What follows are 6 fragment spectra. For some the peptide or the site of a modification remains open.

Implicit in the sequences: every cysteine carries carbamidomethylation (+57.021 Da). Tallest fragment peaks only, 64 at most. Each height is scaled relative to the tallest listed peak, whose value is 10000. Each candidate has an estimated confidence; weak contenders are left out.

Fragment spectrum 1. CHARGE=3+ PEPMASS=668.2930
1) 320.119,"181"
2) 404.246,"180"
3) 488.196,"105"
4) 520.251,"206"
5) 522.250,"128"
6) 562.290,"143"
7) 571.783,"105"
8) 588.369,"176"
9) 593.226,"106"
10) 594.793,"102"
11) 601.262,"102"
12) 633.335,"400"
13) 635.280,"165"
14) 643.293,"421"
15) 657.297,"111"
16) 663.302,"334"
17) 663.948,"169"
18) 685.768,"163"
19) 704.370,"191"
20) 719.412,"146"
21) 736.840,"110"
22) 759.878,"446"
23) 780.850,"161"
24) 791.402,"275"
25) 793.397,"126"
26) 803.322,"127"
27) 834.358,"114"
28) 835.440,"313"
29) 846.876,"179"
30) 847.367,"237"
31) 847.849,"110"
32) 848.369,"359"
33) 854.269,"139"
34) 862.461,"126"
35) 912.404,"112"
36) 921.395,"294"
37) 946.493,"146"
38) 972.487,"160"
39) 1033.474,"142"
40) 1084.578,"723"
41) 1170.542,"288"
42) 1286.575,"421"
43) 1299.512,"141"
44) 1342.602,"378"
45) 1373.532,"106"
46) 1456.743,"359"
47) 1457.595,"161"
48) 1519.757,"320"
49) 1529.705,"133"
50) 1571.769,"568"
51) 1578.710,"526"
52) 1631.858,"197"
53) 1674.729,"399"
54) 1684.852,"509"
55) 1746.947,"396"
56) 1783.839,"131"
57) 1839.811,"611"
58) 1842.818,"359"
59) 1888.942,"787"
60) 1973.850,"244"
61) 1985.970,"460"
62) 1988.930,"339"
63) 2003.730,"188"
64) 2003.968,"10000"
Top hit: YFDSFGDLSSASAIMGNAK with a sodium ion in place of a proton (+21.982 Da) (unlocalised)
Estimated confidence: 40%
Other possibilities: n/a
Measured neutral mass: 2001.857 Da
Explained peaks: y5 at 520.251 | y6 at 633.335 | y7 at 704.370 | y8 at 791.402 | y17²⁺ at 846.876 | b12 at 1299.512 | y17-H2O at 1674.729 | y18 at 1839.811

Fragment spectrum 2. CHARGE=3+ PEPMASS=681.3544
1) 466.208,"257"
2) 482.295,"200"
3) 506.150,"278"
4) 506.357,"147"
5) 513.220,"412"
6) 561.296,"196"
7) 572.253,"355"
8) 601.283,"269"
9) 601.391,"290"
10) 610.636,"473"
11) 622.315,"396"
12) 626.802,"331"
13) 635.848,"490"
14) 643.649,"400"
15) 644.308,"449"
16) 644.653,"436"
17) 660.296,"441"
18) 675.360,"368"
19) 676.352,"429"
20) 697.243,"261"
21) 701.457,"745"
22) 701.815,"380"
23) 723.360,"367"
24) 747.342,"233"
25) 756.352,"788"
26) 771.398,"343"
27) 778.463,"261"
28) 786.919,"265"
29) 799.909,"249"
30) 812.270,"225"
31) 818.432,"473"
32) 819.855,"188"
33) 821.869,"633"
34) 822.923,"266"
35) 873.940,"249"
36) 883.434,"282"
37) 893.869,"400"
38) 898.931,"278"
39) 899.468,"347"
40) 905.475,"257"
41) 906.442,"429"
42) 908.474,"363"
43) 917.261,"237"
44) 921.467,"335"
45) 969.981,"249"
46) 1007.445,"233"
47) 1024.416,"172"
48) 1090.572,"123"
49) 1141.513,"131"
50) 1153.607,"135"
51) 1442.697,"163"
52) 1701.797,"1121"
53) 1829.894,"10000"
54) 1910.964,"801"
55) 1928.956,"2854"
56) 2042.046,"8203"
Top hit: unassigned
Measured neutral mass: 2041.041 Da

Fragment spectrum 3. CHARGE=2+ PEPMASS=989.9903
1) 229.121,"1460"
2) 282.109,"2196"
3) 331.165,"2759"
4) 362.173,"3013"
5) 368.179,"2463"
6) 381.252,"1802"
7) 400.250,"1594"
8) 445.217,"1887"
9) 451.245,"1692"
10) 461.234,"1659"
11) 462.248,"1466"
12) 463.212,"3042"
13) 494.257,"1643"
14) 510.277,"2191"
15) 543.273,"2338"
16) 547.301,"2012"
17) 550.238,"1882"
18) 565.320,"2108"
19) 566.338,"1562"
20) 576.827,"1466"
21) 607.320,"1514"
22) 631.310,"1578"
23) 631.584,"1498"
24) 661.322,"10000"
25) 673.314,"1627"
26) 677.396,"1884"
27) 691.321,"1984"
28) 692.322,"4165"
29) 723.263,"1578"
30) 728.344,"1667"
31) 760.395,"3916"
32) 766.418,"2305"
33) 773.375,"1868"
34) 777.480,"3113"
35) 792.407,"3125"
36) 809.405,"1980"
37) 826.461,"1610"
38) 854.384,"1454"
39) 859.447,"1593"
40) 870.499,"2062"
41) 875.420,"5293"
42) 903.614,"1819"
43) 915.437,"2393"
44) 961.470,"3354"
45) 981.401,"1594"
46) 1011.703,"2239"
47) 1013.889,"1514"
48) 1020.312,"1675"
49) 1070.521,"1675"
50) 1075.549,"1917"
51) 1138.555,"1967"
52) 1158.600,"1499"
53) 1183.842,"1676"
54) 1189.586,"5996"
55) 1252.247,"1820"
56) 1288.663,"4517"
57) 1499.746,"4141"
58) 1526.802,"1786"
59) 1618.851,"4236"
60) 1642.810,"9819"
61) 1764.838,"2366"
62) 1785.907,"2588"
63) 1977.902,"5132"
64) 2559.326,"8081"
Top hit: DFVTN[Deamidated]LVNSLDVGSDNIR
Estimated confidence: 90%
Other possibilities: n/a
Share of listed intensity explained: 29%; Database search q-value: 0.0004; Measured neutral mass: 1977.966 Da
Explained peaks: b3 at 362.173 | b4 at 463.212 | y6 at 661.322 | b6-H2O at 673.314 | b6 at 691.321 | y7 at 760.395 | b7-NH3 at 773.375 | y15²⁺ at 809.405 | y8 at 875.420 | y10 at 1075.549 | y11 at 1189.586 | y12 at 1288.663 | y14-NH3 at 1499.746

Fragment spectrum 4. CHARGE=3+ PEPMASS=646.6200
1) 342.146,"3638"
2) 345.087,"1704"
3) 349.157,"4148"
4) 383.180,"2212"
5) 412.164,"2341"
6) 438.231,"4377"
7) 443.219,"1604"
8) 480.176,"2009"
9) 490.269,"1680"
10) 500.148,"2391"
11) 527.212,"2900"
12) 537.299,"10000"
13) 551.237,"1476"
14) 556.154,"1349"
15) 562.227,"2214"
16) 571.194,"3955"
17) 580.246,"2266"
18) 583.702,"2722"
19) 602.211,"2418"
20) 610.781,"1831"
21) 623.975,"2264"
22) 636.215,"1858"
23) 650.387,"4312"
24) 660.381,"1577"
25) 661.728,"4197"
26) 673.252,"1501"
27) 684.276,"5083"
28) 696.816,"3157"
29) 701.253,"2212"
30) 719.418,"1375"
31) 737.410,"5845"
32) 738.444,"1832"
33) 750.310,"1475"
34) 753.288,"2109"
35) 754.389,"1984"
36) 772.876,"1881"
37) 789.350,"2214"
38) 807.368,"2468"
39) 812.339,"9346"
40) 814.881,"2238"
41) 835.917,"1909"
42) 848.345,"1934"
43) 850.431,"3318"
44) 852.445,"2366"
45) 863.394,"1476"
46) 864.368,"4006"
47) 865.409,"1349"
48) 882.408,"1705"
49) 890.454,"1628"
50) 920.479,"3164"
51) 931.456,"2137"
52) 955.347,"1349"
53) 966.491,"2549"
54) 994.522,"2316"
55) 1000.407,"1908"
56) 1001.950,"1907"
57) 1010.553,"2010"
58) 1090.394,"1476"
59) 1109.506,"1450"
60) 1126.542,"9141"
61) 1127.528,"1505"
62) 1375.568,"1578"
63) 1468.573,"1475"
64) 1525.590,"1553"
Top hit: DGTHCLQCNN[Deamidated]SLVYGAK
Estimated confidence: 98%
Other possibilities: n/a
Share of listed intensity explained: 37%; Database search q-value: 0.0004; Measured neutral mass: 1936.838 Da
Explained peaks: y4 at 438.231 | y5 at 537.299 | b5 at 571.194 | b11-NH3²⁺ at 636.215 | y6 at 650.387 | b6 at 684.276 | y7-H2O at 719.418 | y7 at 737.410 | b7 at 812.339 | y8 at 852.445 | b8-NH3 at 955.347 | y9 at 966.491 | y10-NH3 at 1109.506 | y10 at 1126.542

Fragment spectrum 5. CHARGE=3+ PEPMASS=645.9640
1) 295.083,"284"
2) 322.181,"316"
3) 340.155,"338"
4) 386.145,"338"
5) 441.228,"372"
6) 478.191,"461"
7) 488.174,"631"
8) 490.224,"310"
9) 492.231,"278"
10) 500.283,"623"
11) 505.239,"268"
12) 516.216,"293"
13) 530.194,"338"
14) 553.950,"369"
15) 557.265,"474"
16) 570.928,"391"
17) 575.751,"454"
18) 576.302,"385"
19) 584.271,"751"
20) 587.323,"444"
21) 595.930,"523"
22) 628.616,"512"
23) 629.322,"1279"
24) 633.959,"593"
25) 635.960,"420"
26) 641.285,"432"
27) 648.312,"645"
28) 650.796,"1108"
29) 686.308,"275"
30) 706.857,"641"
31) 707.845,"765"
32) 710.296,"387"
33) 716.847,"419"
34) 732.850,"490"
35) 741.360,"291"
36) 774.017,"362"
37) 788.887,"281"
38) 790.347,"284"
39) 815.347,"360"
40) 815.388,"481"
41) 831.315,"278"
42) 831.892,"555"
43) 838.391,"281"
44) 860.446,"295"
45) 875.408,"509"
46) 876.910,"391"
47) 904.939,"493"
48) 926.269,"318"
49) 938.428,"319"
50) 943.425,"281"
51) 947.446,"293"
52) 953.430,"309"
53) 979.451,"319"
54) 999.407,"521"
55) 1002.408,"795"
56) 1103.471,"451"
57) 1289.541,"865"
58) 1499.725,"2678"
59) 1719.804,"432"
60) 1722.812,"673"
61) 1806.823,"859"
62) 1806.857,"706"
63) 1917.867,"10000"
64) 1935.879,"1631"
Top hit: EGSYSISVLYGEEEVPR + a sodium ion in place of a proton (+21.982 Da) (site open)
Estimated confidence: 90%
Other possibilities: n/a
Measured neutral mass: 1934.870 Da
Explained peaks: y4 at 500.283 | y9²⁺ at 557.265 | y5 at 629.322 | y12²⁺ at 706.857 | y13-H2O²⁺ at 741.360 | y14²⁺ at 831.892 | y15²⁺ at 875.408 | b12-H2O at 1289.541 | y13 at 1499.725 | y16 at 1806.857

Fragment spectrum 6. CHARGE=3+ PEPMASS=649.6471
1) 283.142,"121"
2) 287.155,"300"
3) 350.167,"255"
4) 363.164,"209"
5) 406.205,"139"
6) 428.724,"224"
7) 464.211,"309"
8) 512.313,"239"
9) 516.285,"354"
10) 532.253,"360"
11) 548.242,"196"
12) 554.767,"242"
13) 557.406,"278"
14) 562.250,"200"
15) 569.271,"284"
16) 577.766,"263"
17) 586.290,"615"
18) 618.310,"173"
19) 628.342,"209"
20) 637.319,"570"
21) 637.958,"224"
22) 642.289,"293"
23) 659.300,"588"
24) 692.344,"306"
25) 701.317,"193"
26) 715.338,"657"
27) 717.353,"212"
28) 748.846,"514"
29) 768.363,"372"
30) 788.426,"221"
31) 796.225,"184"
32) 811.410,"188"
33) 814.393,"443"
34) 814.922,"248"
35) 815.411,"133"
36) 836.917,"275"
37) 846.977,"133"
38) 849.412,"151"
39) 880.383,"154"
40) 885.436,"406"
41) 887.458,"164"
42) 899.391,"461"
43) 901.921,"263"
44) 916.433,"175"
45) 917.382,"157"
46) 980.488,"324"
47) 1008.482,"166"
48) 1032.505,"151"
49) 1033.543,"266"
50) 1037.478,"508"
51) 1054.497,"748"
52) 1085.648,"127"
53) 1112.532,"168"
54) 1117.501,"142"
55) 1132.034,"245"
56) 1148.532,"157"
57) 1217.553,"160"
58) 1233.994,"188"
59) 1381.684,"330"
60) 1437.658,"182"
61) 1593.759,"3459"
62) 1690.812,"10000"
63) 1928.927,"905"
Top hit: QQPPDLVDFAVEYFTR, carrying a sodium ion in place of a proton (+21.982 Da) at an undetermined site
Estimated confidence: 90%
Other possibilities: n/a
Measured neutral mass: 1945.919 Da
Explained peaks: int(D[Cation:Na]LV) at 350.167 | y3-NH3 at 406.205 | y4-NH3 at 569.271 | y4 at 586.290 | int(PPD[Cation:Na]LVD) at 659.300 | b6 at 701.317 | y5 at 715.338 | y12²⁺ at 748.846 | y6 at 814.393 | y14-H2O²⁺ at 836.917 | y7 at 885.436 | y8 at 1032.505 | y13 at 1593.759 | y14 at 1690.812

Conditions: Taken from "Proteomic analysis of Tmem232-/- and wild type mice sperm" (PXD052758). The biological material was derived from Mus musculus. For digestion, trypsin was used. The experiment used timsTOF Pro as its mass spectrometer. The peak lists were processed by MaxQuant, which moves fragments of known charge to their 1+ m/z.